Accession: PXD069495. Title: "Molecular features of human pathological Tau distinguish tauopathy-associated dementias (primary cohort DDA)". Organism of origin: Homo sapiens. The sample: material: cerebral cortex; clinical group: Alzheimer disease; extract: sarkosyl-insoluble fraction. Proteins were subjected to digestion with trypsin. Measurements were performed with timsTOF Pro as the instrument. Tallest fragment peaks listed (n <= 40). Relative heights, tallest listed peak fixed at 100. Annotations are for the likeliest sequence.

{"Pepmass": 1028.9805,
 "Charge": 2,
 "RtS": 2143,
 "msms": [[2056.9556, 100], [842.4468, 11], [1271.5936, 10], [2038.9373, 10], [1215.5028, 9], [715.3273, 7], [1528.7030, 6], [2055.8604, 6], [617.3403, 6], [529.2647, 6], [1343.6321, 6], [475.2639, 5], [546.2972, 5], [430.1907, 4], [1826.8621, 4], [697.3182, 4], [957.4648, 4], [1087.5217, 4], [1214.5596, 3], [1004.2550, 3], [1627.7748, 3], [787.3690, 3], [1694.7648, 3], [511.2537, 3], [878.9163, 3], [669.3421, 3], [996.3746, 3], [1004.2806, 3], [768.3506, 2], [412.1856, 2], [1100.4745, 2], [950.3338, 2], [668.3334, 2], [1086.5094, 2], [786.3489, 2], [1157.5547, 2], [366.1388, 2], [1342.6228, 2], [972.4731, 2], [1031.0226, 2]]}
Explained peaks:
mz,ion
412.1856,b5-H2O
430.1907,b5
475.2639,y5
511.2537,b6-H2O
529.2647,b6
546.2972,y6
617.3403,y7
697.3182,b8-H2O
715.3273,b8
768.3506,b9-H2O
786.3489,b9
842.4468,y10
957.4648,y11
1086.5094,y12
1100.4745,b13
1157.5547,y13
1214.5596,y14
1215.5028,b14
1271.5936,y15
1342.6228,y16
1528.7030,y18
1627.7748,y19
1826.8621,y22
2056.9556,p
Call: TEAGAVGEAGGAEDPGAAAGGSVR - confident
Mods: none
Theoretical neutral mass: 2055.9457 Da
Precursor error: +0.3 ppm
Explained intensity: 79%
From protein: Nonsense-mediated mRNA decay factor SMG8 (SMG8, Q8ND04)
Taxon: Homo sapiens